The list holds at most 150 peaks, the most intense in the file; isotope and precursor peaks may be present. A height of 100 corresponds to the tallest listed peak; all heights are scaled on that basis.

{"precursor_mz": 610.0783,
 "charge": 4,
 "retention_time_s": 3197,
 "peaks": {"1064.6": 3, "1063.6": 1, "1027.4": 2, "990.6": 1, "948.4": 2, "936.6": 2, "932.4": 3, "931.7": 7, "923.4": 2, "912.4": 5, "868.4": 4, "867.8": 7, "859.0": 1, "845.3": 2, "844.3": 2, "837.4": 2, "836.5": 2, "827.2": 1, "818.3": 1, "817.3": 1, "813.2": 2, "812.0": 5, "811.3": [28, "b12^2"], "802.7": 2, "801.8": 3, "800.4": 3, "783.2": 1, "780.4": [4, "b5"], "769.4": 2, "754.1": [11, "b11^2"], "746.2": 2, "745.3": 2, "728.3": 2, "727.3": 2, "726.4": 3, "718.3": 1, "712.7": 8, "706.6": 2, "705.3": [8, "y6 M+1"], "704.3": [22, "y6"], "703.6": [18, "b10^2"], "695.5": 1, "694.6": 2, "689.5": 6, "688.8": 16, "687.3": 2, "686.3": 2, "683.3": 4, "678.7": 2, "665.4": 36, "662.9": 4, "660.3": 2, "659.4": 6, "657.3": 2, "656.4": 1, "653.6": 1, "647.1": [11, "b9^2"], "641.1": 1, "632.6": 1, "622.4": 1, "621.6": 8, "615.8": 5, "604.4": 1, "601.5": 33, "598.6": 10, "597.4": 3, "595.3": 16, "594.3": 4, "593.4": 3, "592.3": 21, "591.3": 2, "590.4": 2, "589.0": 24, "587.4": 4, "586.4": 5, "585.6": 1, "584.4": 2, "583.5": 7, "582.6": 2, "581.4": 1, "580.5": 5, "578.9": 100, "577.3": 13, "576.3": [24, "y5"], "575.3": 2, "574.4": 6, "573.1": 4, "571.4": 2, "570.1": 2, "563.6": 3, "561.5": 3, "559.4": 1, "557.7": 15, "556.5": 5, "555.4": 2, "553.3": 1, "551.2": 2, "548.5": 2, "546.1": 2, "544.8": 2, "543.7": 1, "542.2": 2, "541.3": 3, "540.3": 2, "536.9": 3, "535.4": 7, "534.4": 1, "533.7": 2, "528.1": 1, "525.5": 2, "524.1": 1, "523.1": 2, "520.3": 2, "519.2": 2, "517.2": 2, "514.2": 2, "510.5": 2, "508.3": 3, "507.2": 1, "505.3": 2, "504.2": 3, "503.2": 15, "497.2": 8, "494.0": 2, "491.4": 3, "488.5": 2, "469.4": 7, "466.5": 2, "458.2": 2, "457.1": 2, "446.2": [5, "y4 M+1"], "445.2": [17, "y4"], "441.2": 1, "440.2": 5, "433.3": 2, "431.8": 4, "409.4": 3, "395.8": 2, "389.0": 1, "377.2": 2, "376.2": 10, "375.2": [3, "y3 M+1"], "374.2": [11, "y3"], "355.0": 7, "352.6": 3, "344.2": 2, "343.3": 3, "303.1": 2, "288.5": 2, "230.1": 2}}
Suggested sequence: (tmt)-QTIAHQQQQLTNLQMAAQR, probability 0.99
Modifications: a TMT 6/10/11-plex tag on the N-terminus | Monoisotopic mass: 2436.2859 Da | Matched intensity: 20% | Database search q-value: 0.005 | From protein: Isoform 2 of Poly(U)-binding-splicing factor PUF60 (PUF60, Q9UHX1-2) | Residues: 86-104 | Species: Homo sapiens | Precursor neutral mass: 2436.284 Da

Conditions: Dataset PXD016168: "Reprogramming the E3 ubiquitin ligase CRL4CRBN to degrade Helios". Sample organism: Homo sapiens. The study develops small-molecule molecular glues that reprogram the CRL4-CRBN E3 ligase to degrade the Treg transcription factor Helios. Global proteomics in Jurkat cells treated with DMSO (triplicate) or 1 µM of compound ALV1 or ALV2 for 4 hours assesses degradation selectivity, with all conditions multiplexed in one TMT 11-plex pool analysed as 24 fractions. The sample: run type: fraction series; strain: Jurkat; material: cells; health: T-cell acute lymphoblastic leukemia cell line; time: 4 hours; tmt channels: vehicle (DMSO) x3, ALV1 1 µM, ALV2 1 µM; fraction: 2. Proteins were subjected to digestion with trypsin. Instrument: Orbitrap Fusion Lumos; fragmentation: CID. Fragment tolerance: 0.5 m/z.